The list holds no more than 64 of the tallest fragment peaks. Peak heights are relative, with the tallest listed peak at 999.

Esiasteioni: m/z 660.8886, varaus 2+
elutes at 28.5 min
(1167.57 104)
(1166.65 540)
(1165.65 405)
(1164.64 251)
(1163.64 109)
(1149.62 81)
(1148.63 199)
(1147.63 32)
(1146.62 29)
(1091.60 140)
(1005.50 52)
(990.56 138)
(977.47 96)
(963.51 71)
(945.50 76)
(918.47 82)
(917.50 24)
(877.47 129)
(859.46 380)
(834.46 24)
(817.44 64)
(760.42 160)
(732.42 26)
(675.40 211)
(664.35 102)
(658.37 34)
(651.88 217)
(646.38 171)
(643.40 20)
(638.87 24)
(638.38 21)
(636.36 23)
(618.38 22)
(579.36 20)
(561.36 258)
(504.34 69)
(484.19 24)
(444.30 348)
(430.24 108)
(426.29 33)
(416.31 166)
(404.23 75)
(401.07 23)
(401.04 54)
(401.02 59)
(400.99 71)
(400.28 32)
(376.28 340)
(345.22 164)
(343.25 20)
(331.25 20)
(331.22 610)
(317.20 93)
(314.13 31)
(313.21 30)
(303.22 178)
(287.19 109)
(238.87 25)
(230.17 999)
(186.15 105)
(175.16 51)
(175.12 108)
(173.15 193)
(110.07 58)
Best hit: (+229.16)-TLW(+15.99)NGQK(+229.16)
Estimated confidence: fairly high
PTMs: a TMT 6/10/11-plex tag on the N-terminus, oxidation on W3 and a TMT 6/10/11-plex tag on K7
Theoretical neutral mass: 1319.7603 Da
Error: +1.8 ppm
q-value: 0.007
Protein: Adenylyl cyclase-associated protein 1 (Cap1, Q08163)
Position in protein: 458-464
Protein's organism: Rattus norvegicus
Peak annotations: 230.17 cleaved tag | 303.22 a1 | 331.22 b1 | 376.28 y1 | 416.31 a2 | 426.29 b2-H2O | 444.30 b2 | 504.34 y2 | 561.36 y3 | 618.38 a3 | 646.38 b3 | 651.88 precursor-H2O++ | 658.37 y4-NH3 | 675.40 y4 | 732.42 a4 | 760.42 b4 | 817.44 b5 | 877.47 y5 | 917.50 a6 | 945.50 b6 | 990.56 y6

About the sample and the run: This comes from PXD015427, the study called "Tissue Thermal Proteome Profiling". Organism(s): Rattus norvegicus. Thermal proteome profiling is applied to tissues from animals dosed with the histone deacetylase inhibitor panobinostat, and to whole blood, to map proteome-wide thermal stability and organ-specific target and off-target engagement. Samples heated across a temperature range are multiplexed with TMT10 labels, so each run holds several temperature points. Protease: trypsin. Run on Q Exactive, fragmented with HCD.